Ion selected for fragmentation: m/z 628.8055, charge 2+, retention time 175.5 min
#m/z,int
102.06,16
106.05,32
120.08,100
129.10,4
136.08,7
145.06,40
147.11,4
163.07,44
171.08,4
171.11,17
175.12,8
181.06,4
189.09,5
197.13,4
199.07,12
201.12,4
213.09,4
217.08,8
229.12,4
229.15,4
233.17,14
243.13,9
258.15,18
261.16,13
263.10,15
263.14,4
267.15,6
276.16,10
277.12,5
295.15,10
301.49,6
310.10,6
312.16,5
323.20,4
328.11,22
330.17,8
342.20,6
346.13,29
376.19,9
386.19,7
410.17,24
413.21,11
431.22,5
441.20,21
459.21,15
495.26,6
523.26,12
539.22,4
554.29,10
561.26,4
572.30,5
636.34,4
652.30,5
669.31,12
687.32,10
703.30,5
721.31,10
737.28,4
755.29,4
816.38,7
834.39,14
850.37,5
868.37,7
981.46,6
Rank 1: ESEIIDFFLGS [almost certain, 99%]
Mods: none; Molecular formula: C58H85N11O20; Calculated monoisotopic mass: 1255.5972 Da; Matched intensity: 80%; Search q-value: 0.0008; Measured neutral mass: 1255.596 Da; Order taken from the database: E1-S2
Peak assignments: 106.05 is y1 | 163.07 is y2 | 276.16 is y3 | 217.08 is b2 | 346.13 is b3 | 459.21 is b4 | 572.30 is b5 | 687.32 is b6 | 834.39 is b7 | 981.46 is b8 | 145.06 is y2-H2O | 258.15 is y3-H2O | 199.07 is b2-H2O | 328.11 is b3-H2O | 441.20 is b4-H2O | 554.29 is b5-H2O | 669.31 is b6-H2O | 816.38 is b7-H2O | 102.06 is a1 | 189.09 is a2 | 431.22 is a4 | 171.11 is int(LG) | 201.12 is int(ID-CO) | 229.12 is int(ID) | 233.17 is int(FL-CO) | 243.13 is int(EI) | 261.16 is int(FL) | 263.10 is int(DF) | 267.15 is int(FF-CO) | 295.15 is int(FF) | 312.16 is int(SEI-H2O) | 330.17 is int(SEI) | 342.20 is int(IID) | 376.19 is int(IDF) | 410.17 is int(DFF) | 523.26 is int(IDFF) | 120.08 is F immonium

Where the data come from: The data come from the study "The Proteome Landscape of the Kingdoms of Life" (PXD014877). The peptides come from proteins digested with trypsin. Acquired on Q Exactive with HCD.